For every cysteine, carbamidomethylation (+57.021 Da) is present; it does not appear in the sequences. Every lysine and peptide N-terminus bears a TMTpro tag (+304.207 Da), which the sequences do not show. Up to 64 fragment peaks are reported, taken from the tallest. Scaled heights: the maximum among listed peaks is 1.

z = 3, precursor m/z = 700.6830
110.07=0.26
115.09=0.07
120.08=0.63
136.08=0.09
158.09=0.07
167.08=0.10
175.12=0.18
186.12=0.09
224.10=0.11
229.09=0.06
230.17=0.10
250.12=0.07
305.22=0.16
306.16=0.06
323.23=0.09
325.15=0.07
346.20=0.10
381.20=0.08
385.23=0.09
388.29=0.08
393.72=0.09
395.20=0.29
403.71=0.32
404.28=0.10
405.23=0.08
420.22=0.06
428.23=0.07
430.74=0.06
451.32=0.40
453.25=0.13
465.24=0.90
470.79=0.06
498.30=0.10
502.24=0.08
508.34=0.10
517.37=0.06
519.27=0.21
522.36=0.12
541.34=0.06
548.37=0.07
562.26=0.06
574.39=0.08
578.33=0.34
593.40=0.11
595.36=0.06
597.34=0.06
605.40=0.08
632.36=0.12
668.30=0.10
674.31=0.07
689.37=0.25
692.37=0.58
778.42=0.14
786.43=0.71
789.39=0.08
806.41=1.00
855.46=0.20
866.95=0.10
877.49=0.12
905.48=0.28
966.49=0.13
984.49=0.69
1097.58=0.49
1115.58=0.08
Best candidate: CLNNVIES[+79.9663]PGLNVMR
Estimated confidence: 99%
Also possible: none
Modifications: phosphorylation on S8
Explained intensity: 59%
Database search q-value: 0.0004
Measured neutral mass: 2099.027 Da
Stretches of unproven order: I6-S8
Identified fragments: 158.09 = y1-NH3; 175.12 = y1; 229.09 = int NN; 305.22 = cleaved tag; 306.16 = y2; 393.72 = y7^2+; 405.23 = y3; 428.23 = y8-H3PO4^2+; 465.24 = b1; 502.24 = y4-NH3; 519.27 = y4; 578.33 = b2; 632.36 = y5; 689.37 = y6; 692.37 = b3; 778.42 = a4; 786.43 = y7; 789.39 = b4-NH3; 806.41 = b4; 855.46 = y8-H3PO4; 877.49 = a5; 905.48 = b5; 984.49 = y9-H3PO4; 1097.58 = y10-H3PO4

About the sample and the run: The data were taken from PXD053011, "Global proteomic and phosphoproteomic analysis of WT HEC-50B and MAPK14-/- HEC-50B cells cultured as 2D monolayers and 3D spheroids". Source species: Homo sapiens. Sample conditions: strain: HEC-50B; material: cells; time: 12 days culture; extract: phosphopeptides (Fe-NTA enrichment); mixed conditions: wild type and MAPK14 knockout, 2D monolayer and 3D spheroid; fraction: 2. Proteolytic enzyme: trypsin. MS/MS on Orbitrap Exploris 480, fragmentation by HCD.